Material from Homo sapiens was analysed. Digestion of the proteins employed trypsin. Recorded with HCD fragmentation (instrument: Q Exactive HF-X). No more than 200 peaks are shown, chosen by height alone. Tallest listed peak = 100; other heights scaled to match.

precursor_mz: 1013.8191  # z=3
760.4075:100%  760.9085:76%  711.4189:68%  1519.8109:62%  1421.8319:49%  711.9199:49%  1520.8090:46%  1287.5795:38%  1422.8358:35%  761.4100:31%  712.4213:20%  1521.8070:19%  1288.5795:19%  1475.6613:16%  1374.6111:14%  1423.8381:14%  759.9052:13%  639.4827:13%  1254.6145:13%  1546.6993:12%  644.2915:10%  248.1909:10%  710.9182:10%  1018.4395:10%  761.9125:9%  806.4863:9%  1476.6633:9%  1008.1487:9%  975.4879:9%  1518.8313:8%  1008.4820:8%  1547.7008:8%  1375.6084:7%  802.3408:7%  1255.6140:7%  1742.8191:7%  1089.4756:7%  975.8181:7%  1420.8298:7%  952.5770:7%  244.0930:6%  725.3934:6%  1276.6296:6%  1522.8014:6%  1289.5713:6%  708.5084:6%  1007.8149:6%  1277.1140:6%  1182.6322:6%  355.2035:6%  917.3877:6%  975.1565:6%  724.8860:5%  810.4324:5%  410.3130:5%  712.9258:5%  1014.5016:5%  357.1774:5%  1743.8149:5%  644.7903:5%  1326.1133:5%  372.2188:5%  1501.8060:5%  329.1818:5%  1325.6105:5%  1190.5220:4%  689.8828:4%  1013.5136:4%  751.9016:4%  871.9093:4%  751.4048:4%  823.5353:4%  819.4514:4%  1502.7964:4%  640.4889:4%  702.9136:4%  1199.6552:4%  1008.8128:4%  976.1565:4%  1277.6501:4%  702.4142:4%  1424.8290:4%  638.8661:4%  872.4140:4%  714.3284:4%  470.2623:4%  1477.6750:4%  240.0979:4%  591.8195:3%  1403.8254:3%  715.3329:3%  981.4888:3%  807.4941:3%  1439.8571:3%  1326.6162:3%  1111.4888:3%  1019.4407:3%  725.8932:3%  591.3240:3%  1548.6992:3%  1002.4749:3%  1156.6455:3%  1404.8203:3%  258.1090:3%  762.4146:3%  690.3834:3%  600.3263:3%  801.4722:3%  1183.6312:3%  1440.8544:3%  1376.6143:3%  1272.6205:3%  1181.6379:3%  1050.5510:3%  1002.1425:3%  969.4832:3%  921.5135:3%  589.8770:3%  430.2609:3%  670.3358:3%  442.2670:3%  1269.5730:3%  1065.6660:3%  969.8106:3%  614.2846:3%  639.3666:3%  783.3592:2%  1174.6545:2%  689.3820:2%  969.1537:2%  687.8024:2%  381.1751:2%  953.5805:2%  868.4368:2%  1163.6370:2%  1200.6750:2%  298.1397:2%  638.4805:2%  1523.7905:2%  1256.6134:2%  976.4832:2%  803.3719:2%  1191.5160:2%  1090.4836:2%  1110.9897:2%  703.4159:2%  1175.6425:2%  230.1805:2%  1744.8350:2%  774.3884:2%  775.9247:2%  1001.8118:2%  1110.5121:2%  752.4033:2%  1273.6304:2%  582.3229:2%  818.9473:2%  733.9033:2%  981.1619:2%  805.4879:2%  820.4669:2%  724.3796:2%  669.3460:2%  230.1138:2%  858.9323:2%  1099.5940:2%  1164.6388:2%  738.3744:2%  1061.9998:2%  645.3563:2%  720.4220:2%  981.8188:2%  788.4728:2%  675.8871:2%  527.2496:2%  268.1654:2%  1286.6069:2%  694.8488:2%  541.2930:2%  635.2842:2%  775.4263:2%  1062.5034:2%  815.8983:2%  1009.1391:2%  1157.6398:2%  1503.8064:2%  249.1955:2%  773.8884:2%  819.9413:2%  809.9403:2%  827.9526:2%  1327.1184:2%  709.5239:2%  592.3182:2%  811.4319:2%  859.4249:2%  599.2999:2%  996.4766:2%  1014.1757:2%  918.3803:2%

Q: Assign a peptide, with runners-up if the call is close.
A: QEK[Label:2H(4)]PAEK[Label:2H(4)]PAET[Phospho]PVATSPTATDSTSGDSSR[Label:13C(6)]
ID confidence: 0.99

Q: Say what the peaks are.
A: [(355.2035, "y3"), (527.2496, "y5"), (614.2846, "y6"), (917.3877, "y9"), (1018.4395, "y10"), (1089.4756, "y11"), (1190.5220, "y12"), (1287.5795, "y13"), (644.2915, "y13++"), (1374.6111, "y14"), (687.8024, "y14++"), (1475.6613, "y15"), (1546.6993, "y16"), (1742.8191, "y18"), (871.9093, "y18++"), (1110.9897, "y22++"), (1325.6105, "y26++"), (258.1090, "b2"), (1269.5730, "y13-H2O"), (635.2842, "y13-H2O++"), (1061.9998, "y22-H3PO4++"), (1276.6296, "y26-H3PO4++"), (240.0979, "b2-H2O"), (372.2188, "b3-H2O"), (541.2930, "b5-NH3"), (669.3460, "b6-H2O"), (670.3358, "b6-NH3"), (801.4722, "b7-H2O"), (1099.5940, "b10-NH3"), (1199.6552, "b11-H3PO4"), (600.3263, "b11-H3PO4++"), (738.3744, "b13-H2O++"), (733.9033, "b14-H3PO4++"), (773.8884, "b14-H2O++"), (774.3884, "b14-NH3++"), (827.9526, "b16-H3PO4++"), (230.1138, "a2"), (981.1619, "precursor-H3PO4+++"), (1007.8149, "precursor-H2O+++"), (268.1654, "internal PVA"), (298.1397, "internal PAE"), (357.1774, "internal ATSP"), (430.2609, "internal EK[Label:2H(4)]PA"), (644.7903, "y13++ 13C"), (872.4140, "y18++ 13C"), (981.4888, "precursor-H3PO4+++ 13C"), (981.8188, "precursor-H3PO4+++ 13C2"), (1008.1487, "precursor-H2O+++ 13C"), (1008.4820, "precursor-H2O+++ 13C2"), (1008.8128, "precursor-H2O+++ 13C3"), (1019.4407, "y10 13C"), (1062.5034, "y22-H3PO4++ 13C"), (1090.4836, "y11 13C"), (1111.4888, "y22++ 13C"), (1191.5160, "y12 13C"), (1288.5795, "y13 13C"), (1326.1133, "y26++ 13C"), (1326.6162, "y26++ 13C2"), (1327.1184, "y26++ 13C3"), (1375.6084, "y14 13C"), (1376.6143, "y14 13C2"), (1476.6633, "y15 13C"), (1477.6750, "y15 13C2"), (1547.7008, "y16 13C"), (1548.6992, "y16 13C2"), (1743.8149, "y18 13C")]

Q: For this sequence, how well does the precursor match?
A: Compared with the calculated m/z (1013.8161), the error amounts to +3.0 ppm.

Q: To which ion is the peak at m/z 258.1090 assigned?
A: The peak at m/z 258.1090 is assigned to b2, which represents the first 2 residues (QE), charge 1+.